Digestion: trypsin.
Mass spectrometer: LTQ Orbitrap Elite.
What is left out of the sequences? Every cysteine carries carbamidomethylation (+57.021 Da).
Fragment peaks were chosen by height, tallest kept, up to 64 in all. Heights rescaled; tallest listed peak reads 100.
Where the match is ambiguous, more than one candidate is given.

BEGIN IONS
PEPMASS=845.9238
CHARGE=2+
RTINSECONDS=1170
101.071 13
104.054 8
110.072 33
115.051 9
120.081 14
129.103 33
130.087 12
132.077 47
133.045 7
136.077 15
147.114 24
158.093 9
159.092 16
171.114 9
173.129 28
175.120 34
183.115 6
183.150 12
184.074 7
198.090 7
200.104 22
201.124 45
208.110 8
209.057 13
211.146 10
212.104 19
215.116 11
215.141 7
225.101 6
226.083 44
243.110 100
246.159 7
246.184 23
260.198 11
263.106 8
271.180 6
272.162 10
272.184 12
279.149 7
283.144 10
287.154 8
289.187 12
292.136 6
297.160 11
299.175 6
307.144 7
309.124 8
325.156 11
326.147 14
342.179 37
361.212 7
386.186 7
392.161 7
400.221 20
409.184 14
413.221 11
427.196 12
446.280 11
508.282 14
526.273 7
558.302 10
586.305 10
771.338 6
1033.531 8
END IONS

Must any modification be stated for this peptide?
No, there is none to report.

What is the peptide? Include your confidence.
NQVAMNPNNTVFDVK (99%)

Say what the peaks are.
Q immonium = 101.071, M immonium = 104.054, F immonium = 120.081, y1-H2O = 129.103, y1-NH3 = 130.087, y1 = 147.114, a2 = 215.116, b2-H2O = 225.101, b2-NH3 = 226.083, b2 = 243.110, y2 = 246.184, internal QVA = 299.175, b3-NH3 = 325.156, internal NPN = 326.147, b3 = 342.179, y3 = 361.212, b4 = 413.221, internal PNNT = 427.196, y4 = 508.282, y9 = 1033.531

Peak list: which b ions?
b2, b3 and b4.

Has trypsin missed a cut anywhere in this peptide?
No site was missed.